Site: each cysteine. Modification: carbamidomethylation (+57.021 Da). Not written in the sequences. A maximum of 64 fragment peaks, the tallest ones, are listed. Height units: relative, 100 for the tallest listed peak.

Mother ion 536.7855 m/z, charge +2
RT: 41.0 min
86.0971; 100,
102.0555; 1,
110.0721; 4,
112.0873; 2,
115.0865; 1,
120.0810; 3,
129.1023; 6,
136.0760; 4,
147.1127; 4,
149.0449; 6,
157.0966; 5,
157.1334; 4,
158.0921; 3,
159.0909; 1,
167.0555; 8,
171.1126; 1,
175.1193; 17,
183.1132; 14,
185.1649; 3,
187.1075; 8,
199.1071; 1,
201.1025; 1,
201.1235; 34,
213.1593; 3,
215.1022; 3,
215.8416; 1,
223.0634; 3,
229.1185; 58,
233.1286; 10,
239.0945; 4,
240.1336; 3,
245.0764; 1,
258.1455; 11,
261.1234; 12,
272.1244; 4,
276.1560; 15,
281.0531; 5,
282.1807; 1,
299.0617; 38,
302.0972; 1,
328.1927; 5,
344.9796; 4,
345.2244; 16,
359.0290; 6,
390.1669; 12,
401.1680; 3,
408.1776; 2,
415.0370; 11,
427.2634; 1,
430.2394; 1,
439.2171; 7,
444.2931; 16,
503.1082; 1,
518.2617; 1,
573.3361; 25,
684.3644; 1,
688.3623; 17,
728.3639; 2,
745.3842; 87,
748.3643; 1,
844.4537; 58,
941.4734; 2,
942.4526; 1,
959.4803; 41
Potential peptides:
1. IDVGDEVGLR, 0.99
Modifications: none
Chemical formula: C45H77N13O17
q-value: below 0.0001
Protein match: Translation initiation factor IF-2 (infB, Q0RDS4)
Residues: 842-851
Residues whose order the peaks leave open: G8-L9
Annotated peaks: 175.1193 (y1), 345.2244 (y3), 444.2931 (y4), 573.3361 (y5), 688.3623 (y6), 745.3842 (y7), 844.4537 (y8), 959.4803 (y9), 229.1185 (b2), 158.0921 (y1-NH3), 427.2634 (y4-NH3), 728.3639 (y7-NH3), 941.4734 (y9-H2O), 942.4526 (y9-NH3), 201.1235 (a2), 129.1023 (int. VG-CO), 157.0966 (int. VG), 171.1126 (int. GL), 187.1075 (int. DV-CO), 215.1022 (int. DV), 245.0764 (int. DE), 272.1244 (int. DVG), 302.0972 (int. GDE), 401.1680 (int. VGDE), 86.0971 (immonium L/I), 102.0555 (immonium E), 112.0873 (immonium R-NH3)

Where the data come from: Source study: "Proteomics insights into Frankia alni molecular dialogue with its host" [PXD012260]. Organism of origin: Frankia alni ACN14a. The enzyme used for digestion was trypsin. Note that the instrument was Q Exactive.